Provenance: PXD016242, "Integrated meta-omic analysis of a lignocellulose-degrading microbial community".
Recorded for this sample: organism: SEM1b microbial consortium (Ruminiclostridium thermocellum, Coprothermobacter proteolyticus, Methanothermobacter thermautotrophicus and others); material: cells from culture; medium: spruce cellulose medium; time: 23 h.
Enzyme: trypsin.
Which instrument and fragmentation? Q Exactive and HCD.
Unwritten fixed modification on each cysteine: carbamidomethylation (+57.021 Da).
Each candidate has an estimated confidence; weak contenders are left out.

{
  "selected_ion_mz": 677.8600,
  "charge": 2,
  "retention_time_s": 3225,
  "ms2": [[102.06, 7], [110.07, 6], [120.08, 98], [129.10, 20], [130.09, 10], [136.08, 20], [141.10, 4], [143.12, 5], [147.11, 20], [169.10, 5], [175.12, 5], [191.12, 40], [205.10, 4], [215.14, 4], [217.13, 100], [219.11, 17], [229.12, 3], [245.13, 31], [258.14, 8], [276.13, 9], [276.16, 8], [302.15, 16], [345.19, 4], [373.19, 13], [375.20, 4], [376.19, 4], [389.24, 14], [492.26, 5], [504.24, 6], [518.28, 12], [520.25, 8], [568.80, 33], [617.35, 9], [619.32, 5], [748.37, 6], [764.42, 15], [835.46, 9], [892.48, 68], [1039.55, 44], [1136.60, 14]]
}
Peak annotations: immonium E 102.06 | immonium F 120.08 | y1-H2O 129.10 | y1-NH3 130.09 | internal AP-CO 141.10 | y1 147.11 | internal AP 169.10 | a2 191.12 | internal FG 205.10 | internal PF-CO 217.13 | b2 219.11 | internal VE 229.12 | internal PF 245.13 | y2-H2O 258.14 | internal FGA 276.13 | y2 276.16 | internal PFG 302.15 | internal APFG 373.19 | internal GAFV 375.20 | internal FVE 376.19 | y3 389.24 | a5 492.26 | y4 518.28 | b5 520.25 | y10^2 568.80 | y5 617.35 | internal PFGAFV 619.32 | y6 764.42 | y7 835.46 | y8 892.48 | y9 1039.55 | y10 1136.60
Ranked matches: {"FAPFGAFVELEK": 0.99}
Modified residues: none
Molecular formula: C67H95N13O17
Precursor error: +6.3 ppm
Share of listed intensity explained: 92%
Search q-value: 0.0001
Taxon: Acetivibrio thermocellus
Neutral mass: 1353.705 Da
Order taken from the database: F1-A2